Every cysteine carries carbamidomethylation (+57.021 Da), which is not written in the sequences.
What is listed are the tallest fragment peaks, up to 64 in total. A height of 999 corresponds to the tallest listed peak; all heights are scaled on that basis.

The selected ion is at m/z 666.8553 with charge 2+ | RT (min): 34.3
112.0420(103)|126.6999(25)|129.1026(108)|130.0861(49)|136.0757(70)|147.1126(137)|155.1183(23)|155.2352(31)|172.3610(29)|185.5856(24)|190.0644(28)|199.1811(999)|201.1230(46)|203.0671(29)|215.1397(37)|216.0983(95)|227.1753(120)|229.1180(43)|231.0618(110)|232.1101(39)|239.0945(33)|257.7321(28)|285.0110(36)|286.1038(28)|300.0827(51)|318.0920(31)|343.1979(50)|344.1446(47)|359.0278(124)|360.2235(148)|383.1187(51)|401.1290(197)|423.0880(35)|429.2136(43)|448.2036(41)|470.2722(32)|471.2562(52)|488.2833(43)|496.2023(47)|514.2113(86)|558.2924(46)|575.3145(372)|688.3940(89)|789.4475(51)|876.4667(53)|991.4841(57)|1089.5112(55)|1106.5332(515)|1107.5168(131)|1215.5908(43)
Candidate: IIDDSTLSQNVK 99%
Mods: none; Molecular formula: C56H97N15O22; Calculated monoisotopic mass: 1331.6933 Da; Precursor mass error: +2.1 ppm; Matched intensity: 70%; Observed mass: 1331.696 Da
Fragment annotation: a2 = 199.1811; y10 = 1106.5332; y5 = 575.3145; y3 = 360.2235; y1 = 147.1126; b2 = 227.1753; internal DD = 231.0618; y1-18 = 129.1026; internal SQ = 216.0983; y6 = 688.3940; y10-17 = 1089.5112; y4-17 = 471.2562; y7 = 789.4475; internal DDS-18 = 300.0827; y3-17 = 343.1979; y1-17 = 130.0861; internal IDD = 344.1446; internal LS = 201.1230; y5-17 = 558.2924; internal ID = 229.1180; y4 = 488.2833; internal TL = 215.1397; y4-18 = 470.2722; internal DDS = 318.0920; internal DS = 203.0671

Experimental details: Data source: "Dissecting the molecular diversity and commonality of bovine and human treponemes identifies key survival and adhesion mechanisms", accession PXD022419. Proteolysis was carried out with trypsin. Instrument for these spectra: Q Exactive.